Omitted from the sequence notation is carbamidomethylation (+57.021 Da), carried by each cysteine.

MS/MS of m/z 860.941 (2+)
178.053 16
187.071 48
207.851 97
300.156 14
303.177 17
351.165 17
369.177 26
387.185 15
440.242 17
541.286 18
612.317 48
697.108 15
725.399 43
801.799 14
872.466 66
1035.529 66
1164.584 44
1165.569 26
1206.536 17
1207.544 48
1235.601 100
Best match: EGLSVAEYFIATHGAR
Estimated confidence: very high, 99%
Runners-up: none
Molecular formula: C77H117N21O24; Monoisotopic mass: 1719.8580 Da; Source protein: DNA-directed RNA polymerase subunit beta' (rpoC, A0A9R0U633); Location: 831-846; Order taken from the database: E1-G2, G14-R16
Interpreted peaks:
187.071  b2
300.156  b3
303.177  y3
369.177  b4-H2O
387.185  b4
440.242  y4
541.286  y5
612.317  y6
725.399  y7
872.466  y8
1035.529  y9
1164.584  y10
1235.601  y11

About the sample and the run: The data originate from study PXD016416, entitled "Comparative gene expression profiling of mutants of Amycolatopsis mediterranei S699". Organism: Amycolatopsis mediterranei S699. Enzyme used for proteolysis: trypsin. The experiment used Q Exactive as its mass spectrometer.